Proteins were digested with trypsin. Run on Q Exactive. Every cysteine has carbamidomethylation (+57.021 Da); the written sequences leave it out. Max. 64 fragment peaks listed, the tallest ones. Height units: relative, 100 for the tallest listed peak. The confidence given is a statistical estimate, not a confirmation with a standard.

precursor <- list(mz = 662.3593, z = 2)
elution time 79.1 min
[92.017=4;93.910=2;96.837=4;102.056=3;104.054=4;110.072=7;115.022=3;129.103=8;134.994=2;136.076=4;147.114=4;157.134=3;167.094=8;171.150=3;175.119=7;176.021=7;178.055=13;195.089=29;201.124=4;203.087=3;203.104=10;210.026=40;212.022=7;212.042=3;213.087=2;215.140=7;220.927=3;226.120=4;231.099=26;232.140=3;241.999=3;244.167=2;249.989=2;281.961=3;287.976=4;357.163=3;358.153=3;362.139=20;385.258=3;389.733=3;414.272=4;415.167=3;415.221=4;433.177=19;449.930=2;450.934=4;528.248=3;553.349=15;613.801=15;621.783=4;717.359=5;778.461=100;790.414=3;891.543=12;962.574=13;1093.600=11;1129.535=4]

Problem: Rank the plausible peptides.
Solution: {"TEMALPQPAPLR": 0.99}

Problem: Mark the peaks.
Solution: immonium E (102.056); immonium M (104.054); y1 (175.119); internal MA (203.087); a2 (203.104); b2-18 (213.087); internal PQ (226.120); b2 (231.099); b3 (362.139); y3 (385.258); y7^2+ (389.733); b4-18 (415.167); b4 (433.177); b5-18 (528.248); y5 (553.349); y7 (778.461); y8 (891.543); y9 (962.574)

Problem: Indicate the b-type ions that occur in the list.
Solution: b2, b3 and b4.

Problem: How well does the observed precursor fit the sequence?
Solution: Compared with the calculated m/z (662.3581), the error amounts to +1.8 ppm.

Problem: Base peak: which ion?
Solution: The peak at m/z 778.461 is assigned to y7, which represents the last 7 residues (PQPAPLR), charge 1+.